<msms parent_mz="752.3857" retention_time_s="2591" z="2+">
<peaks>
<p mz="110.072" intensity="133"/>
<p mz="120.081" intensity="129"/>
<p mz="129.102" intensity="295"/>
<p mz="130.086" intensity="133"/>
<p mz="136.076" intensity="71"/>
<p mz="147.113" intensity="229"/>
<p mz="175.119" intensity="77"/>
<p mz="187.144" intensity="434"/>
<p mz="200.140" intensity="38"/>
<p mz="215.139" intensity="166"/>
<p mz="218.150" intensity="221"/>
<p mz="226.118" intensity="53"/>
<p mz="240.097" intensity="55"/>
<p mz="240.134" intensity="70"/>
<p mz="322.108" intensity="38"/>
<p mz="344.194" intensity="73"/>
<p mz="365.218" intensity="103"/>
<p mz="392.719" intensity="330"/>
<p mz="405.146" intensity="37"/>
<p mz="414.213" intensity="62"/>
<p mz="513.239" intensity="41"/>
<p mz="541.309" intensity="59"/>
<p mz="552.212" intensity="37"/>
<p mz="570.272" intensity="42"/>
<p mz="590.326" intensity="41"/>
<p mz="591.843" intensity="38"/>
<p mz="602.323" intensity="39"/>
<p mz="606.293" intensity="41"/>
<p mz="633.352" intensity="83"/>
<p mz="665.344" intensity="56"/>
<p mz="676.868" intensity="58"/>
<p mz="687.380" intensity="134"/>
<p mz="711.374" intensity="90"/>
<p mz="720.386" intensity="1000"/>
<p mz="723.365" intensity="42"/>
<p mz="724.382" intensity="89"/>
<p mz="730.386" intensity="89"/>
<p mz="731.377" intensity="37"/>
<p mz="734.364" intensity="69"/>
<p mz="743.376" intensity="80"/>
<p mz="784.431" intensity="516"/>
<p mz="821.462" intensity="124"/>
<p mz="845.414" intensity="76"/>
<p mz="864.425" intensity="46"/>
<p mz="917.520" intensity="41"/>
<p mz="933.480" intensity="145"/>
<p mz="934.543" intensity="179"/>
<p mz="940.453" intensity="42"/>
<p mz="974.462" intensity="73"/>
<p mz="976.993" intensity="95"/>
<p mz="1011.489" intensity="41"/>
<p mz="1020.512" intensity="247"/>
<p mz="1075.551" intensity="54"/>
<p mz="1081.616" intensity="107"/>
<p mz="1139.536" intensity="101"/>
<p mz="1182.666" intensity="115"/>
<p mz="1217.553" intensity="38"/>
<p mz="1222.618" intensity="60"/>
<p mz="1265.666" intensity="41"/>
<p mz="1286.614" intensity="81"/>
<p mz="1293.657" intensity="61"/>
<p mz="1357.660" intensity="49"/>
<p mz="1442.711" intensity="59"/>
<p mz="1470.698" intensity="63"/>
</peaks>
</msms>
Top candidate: SSM[Oxidation]TFLTRQAFAK
P(correct): 99%
Not ruled out: none
Molecular formula: C66H106N18O20S; Monoisotopic mass: 1502.7551 Da; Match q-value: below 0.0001; Protein: RNA-splicing ligase RtcB homolog (Rtcb, Q99LF4); Taxon: Mus musculus; Precursor neutral mass: 1502.757 Da
Fragment matches: 147.113: y1 | 218.150: y2 | 365.218: y3 | 821.462: y7 | 934.543: y8 | 1081.616: y9 | 541.309: y9^2+ | 1182.666: y10 | 591.843: y10^2+ | 665.344: y11^2+ | 322.108: b3 | 940.453: b8 | 1139.536: b10 | 570.272: b10^2+ | 1286.614: b11 | 1357.660: b12 | 129.102: y1-H2O | 130.086: y1-NH3 | 200.140: y2-H2O | 917.520: y8-NH3 | 633.352: y11-CH4SO^2+ | 405.146: b4-H2O | 552.212: b5-H2O | 1075.551: b10-CH4SO | 1222.618: b11-CH4SO | 1293.657: b12-CH4SO | 720.386: prec-CH4SO^2+ | 743.376: prec-H2O^2+ | 120.081: imm F

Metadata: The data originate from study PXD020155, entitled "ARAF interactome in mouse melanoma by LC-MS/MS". The material is from Mus musculus. Digestion of the proteins employed trypsin. Instrument: Q Exactive HF-X, HCD.